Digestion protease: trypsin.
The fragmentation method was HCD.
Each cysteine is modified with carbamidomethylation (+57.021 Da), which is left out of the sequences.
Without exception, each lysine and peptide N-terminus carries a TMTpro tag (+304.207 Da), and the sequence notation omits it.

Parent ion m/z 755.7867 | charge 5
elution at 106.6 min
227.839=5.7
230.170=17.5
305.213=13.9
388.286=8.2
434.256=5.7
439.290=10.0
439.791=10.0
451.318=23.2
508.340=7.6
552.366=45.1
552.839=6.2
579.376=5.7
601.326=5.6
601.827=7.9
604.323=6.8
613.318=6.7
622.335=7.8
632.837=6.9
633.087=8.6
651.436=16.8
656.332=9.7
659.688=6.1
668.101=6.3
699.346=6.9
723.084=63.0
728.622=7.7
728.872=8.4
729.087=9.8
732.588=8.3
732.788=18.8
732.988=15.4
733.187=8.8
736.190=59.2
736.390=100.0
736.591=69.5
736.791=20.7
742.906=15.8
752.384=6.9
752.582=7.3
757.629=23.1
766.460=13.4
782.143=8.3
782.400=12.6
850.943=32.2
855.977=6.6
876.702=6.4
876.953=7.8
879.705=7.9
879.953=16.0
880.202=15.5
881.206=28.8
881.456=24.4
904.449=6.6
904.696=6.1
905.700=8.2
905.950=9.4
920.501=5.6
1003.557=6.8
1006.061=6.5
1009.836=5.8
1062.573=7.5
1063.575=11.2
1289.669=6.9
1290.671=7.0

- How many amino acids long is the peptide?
  Length: 22 residues.

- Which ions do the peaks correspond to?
  y1: 451.318
y2: 552.366
y3: 651.436
y4: 766.460
b1: 434.256
b3: 622.335
b8++: 742.906
b10++: 850.943
b11+++: 613.318
b12+++: 656.332
b13+++: 699.346
y10-H3PO4++: 855.977
y11-H3PO4++: 920.501
b3-H2O: 604.323
prec-H3PO4^5: 736.190
prec-NH3^5: 752.384
tag ion: 305.213
prec-H3PO4^5 13C: 736.390
prec-H3PO4^5 13C2: 736.591
prec-H3PO4^5 13C3: 736.791
prec-NH3^5 13C: 752.582

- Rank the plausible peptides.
  - ETSVSKEDTDHEEKAS[+79.9663]NEDVTK [near certain]